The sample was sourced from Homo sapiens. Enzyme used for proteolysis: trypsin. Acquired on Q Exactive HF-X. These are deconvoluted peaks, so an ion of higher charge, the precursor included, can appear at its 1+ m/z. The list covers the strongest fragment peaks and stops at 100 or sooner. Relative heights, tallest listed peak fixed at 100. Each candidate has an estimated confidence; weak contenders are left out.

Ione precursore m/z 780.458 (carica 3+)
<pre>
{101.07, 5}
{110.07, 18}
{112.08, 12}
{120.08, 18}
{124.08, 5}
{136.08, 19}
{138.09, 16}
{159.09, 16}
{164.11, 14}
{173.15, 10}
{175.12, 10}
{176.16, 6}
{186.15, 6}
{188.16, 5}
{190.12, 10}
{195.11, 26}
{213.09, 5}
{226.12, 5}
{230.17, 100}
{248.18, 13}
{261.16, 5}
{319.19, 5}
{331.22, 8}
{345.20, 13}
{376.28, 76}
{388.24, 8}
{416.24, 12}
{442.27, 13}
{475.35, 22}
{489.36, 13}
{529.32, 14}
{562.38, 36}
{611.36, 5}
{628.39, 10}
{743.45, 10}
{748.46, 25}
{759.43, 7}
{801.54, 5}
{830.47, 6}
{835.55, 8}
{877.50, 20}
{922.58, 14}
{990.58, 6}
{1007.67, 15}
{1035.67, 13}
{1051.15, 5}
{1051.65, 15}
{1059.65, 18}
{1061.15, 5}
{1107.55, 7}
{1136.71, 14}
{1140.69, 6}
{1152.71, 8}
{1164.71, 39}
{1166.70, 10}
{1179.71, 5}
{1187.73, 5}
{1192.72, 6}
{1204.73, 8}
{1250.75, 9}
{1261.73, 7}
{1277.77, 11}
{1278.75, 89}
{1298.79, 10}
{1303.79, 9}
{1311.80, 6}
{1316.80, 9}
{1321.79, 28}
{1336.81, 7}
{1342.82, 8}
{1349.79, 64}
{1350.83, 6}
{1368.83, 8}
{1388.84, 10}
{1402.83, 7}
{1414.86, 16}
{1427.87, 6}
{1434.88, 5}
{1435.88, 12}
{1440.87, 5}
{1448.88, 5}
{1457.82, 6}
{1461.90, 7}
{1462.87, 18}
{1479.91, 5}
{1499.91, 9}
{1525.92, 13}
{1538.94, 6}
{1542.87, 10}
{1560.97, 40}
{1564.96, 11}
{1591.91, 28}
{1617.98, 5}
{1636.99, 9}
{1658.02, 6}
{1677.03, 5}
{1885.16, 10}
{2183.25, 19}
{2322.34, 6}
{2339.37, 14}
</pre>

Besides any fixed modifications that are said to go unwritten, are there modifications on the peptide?
Yes, the peptide is modified: a TMT 6/10/11-plex tag on the N-terminus, a TMT 6/10/11-plex tag on K3 and a TMT 6/10/11-plex tag on K14.

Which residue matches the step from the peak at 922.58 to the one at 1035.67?
Here the gap is 113.09, a match for leucine or isoleucine (L/I) with its residue mass of 113.08.

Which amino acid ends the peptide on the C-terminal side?
Residue: lysine (K).

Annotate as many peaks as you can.
tag ion	230.17
b7	1278.75
y1	376.28
b8	1349.79
b6	1164.71
y3	562.38
b10	1591.91
a8	1321.79
y4	748.46
y2	475.35
y5	877.50
Imm-F	120.08
b9	1462.87
Imm-W	159.09
a5	1007.67
a6	1136.71
b4	922.58
precursor	2339.37
b5	1035.67
a7	1250.75
b1	331.22
b3	835.55
b7-NH3	1261.73
y6	990.58
a9	1434.88

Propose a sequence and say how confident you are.
[+229.1629]-TFK[+229.1629]SLENAIEWSVK[+229.1629]
Certainty: very high

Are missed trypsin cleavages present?
1; cleavage was missed after K3.

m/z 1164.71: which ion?
m/z 1164.71 is assigned as b6, that is, the first 6 residues (TFKSLE), charge 1+.